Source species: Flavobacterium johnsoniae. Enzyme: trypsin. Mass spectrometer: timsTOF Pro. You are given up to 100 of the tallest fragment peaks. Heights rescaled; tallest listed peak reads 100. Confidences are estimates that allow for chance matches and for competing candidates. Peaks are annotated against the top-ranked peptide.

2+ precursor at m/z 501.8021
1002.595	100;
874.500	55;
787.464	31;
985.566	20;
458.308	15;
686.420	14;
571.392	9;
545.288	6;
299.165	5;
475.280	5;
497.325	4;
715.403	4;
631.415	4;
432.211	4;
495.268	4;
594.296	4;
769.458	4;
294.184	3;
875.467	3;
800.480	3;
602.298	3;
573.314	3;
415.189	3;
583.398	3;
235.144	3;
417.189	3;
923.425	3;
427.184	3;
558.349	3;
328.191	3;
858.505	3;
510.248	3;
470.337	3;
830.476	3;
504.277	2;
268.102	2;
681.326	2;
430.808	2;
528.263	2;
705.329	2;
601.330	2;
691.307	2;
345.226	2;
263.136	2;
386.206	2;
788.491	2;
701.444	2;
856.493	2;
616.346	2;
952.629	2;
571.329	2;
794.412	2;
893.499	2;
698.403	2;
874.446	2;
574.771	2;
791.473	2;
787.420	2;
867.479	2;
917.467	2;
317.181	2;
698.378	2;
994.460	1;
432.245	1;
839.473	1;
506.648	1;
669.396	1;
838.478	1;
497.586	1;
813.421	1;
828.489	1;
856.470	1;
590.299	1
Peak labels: {"345.226": "y3", "458.308": "y4", "571.392": "y5", "686.420": "y6", "787.464": "y7", "874.500": "y8", "317.181": "b3", "432.211": "b4", "545.288": "b5", "715.403": "b7", "828.489": "b8", "328.191": "y3-NH3", "669.396": "y6-NH3", "769.458": "y7-H2O", "856.493": "y8-H2O", "415.189": "b4-NH3", "528.263": "b5-NH3", "698.378": "b7-NH3", "1002.595": "p"}
Best hit: KSTDLIGLR
Confidence: confident
Error: +2.7 ppm
Cleavages seen: 8 of 8
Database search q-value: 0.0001
From protein: TonB-linked outer membrane protein, SusC/RagA family (SAMN05444388_102201, A0A1M5IPM4)
Protein positions: 789-797